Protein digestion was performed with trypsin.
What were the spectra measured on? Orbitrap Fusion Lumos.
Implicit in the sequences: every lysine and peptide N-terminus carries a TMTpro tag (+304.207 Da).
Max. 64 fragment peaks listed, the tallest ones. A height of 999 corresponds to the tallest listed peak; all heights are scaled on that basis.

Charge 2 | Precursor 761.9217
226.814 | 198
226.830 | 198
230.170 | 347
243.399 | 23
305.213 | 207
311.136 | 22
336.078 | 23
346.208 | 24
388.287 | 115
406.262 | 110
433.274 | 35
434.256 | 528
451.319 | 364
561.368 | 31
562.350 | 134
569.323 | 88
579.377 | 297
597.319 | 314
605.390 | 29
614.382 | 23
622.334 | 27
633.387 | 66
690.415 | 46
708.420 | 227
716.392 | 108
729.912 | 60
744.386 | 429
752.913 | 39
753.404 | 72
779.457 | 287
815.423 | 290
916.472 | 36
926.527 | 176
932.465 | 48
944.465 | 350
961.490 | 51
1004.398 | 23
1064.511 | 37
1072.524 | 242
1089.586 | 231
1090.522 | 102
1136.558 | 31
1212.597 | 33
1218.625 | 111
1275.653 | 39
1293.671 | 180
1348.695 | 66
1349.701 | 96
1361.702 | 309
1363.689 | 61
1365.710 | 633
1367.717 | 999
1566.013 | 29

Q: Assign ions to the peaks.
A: y1+ +K 451.319, y2+ +Q 579.377, y3+ +E 708.420, y4+ +A 779.457, y5+ +F 926.527, y6+ +Y 1089.586, b1+ +E 434.256, b2+ +Y 597.319, b3+ +F 744.386, b4+ +A 815.423, b5+ +E 944.465, b6+ +Q 1072.524, y2-H2O+ 561.368, y2-NH3+ 562.350, y3-H2O+ 690.415, a1+ 406.262, a2+ 569.323, a3+ 716.392, a5+ 916.472, parent-H2O++ 752.913, parent-NH3++ 753.404, int(YF) 311.136, tag ion 305.213

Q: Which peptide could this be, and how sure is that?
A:
1. EYFAEQK (prob. 99%)

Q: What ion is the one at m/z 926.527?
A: Assignment for m/z 926.527: y5+, i.e. the last 5 residues (FAEQK), charge 1+.

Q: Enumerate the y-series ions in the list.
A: y1, y2, y3, y4, y5 and y6.

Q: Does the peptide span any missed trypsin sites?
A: Count: 0.